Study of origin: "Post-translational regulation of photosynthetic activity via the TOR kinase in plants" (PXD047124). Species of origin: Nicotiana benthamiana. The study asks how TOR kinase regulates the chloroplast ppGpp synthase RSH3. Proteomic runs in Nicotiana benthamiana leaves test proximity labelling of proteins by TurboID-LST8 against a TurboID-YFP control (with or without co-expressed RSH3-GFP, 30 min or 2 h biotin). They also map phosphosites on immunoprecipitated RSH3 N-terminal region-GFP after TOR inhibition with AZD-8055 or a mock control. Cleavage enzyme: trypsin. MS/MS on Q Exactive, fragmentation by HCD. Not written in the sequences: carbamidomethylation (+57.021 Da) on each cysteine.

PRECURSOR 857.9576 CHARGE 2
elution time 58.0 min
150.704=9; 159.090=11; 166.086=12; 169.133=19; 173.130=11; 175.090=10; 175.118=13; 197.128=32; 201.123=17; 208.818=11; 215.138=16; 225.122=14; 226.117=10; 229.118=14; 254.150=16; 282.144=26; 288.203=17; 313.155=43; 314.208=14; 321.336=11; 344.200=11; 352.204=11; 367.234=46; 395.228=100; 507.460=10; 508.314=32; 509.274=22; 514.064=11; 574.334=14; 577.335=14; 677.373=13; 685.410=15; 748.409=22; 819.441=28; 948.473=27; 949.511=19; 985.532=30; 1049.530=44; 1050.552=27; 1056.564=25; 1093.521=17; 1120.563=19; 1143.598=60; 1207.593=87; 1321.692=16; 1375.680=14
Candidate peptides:
1) (pyro)-QAVLLSATEAAEM(ox)ILR (prob. 99%)
Modified residues: cyclisation to pyroglutamate on the N-terminus and oxidation on M13 | Error: +2.1 ppm | Share of listed intensity explained: 64% | Precursor neutral mass: 1713.901 Da | Order not shown by the fragments: Q1-V3, E12-I14
Ion assignments:
175.118  y1 +R
288.203  y2 +L
677.373  y5 +EM(ox)I
748.409  y6 +A
819.441  y7 +A
948.473  y8 +E
1049.530  y9 +T
1120.563  y10 +A
1207.593  y11 +S
282.144  b3 +(pyro)-QAV
395.228  b4 +L
508.314  b5 +L
985.532  y9-CH4SO
1056.564  y10-CH4SO
1143.598  y11-CH4SO
577.335  b6-H2O
949.511  b10-H2O
254.150  a3
367.234  a4
173.130  internal LS-CO
201.123  internal LS
314.208  internal LLS